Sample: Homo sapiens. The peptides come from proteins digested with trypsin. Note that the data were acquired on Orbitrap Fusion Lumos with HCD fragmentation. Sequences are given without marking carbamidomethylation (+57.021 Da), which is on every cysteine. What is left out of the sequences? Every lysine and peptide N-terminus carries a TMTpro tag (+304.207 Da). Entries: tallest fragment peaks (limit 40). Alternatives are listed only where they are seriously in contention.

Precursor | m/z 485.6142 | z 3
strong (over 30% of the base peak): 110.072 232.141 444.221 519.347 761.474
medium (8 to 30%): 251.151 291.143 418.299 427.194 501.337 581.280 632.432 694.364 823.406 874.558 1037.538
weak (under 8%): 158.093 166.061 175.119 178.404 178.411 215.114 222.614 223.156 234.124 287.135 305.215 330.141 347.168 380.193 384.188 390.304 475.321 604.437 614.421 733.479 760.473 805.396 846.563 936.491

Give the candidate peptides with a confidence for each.
LTIELHPDGR, 99%

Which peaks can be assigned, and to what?
* 444.221 = y4
* 232.141 = y2
* 761.474 = b4
* 110.072 = Imm-H
* 519.347 = b2
* 632.432 = b3
* 874.558 = b5
* 581.280 = y5
* 418.299 = b1
* 291.143 = y5(2+)
* 694.364 = y6
* 1037.538 = y9
* 823.406 = y7
* 501.337 = b2-H2O
* 427.194 = y4-NH3
* 251.151 = internal-LH
* 733.479 = a4
* 347.168 = y3
* 936.491 = y8
* 614.421 = b3-H2O
* 175.119 = y1
* 846.563 = a5
* 604.437 = a3
* 330.141 = y3-NH3
* 390.304 = a1
* 223.156 = internal-LH-CO
* 222.614 = y4(2+)
* 215.114 = y2-NH3
* 305.215 = tag ion
* 158.093 = y1-NH3
* 805.396 = y7-H2O
* 380.193 = internal-ELH

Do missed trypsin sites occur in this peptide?
Zero missed sites.

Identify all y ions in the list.
y1, y2, y3, y4, y5, y6, y7, y8 and y9.

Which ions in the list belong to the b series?
b1, b2, b3, b4 and b5.